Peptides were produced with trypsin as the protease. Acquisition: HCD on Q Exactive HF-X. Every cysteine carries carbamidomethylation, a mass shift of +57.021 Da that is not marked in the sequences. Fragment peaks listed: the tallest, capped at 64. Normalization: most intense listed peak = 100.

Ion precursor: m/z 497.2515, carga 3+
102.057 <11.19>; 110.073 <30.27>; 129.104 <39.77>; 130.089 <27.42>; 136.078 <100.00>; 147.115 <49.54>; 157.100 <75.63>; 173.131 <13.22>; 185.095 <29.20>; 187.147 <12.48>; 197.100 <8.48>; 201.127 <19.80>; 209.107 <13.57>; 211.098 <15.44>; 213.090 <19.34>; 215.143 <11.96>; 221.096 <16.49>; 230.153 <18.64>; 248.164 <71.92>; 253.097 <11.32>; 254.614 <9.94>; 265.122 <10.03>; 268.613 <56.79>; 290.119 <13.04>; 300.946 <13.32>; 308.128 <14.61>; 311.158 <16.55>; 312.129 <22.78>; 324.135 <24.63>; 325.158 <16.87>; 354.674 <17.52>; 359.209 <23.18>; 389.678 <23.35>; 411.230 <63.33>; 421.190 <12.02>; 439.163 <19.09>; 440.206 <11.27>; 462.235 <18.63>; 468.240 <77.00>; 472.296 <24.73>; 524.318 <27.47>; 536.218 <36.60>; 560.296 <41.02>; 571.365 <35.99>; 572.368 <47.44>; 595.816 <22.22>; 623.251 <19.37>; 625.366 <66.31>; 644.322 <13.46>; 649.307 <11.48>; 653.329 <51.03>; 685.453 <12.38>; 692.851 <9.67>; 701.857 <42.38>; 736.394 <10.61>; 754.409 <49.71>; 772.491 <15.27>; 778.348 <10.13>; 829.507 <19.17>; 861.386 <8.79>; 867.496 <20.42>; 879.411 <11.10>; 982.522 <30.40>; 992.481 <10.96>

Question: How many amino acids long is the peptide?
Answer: 13 residues in total.

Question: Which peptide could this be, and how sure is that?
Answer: {"SPDAHDLETLYTK": 0.99}

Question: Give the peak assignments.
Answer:
ion	m/z
imm E	102.057
imm H	110.073
y1-H2O+	129.104
y1-NH3+	130.089
imm Y	136.078
y1+	147.115
a2+	157.100
b2+	185.095
internal TL-CO	187.147
internal AH	209.107
internal PD	213.090
internal TL	215.143
y2-H2O+	230.153
y2+	248.164
internal HD	253.097
b5++	254.614
internal YT	265.122
b6++	312.129
internal DAH	324.135
y3+	411.230
internal PDAH	421.190
internal DAHD	439.163
y12+++	468.240
y4+	524.318
internal PDAHD	536.218
y9++	560.296
y10++	595.816
b6+	623.251
y5+	625.366
y11-H2O++	644.322
internal PDAHDL	649.307
y11++	653.329
y12-H2O++	692.851
y12++	701.857
y6-H2O+	736.394
y6+	754.409
y7+	867.496
y8+	982.522
Probably co-isolated: YGSIVLPSR (2+), giving b2+ 221.096, b3+ 308.128, y3+ 359.209, y4+ 472.296, y5+ 571.365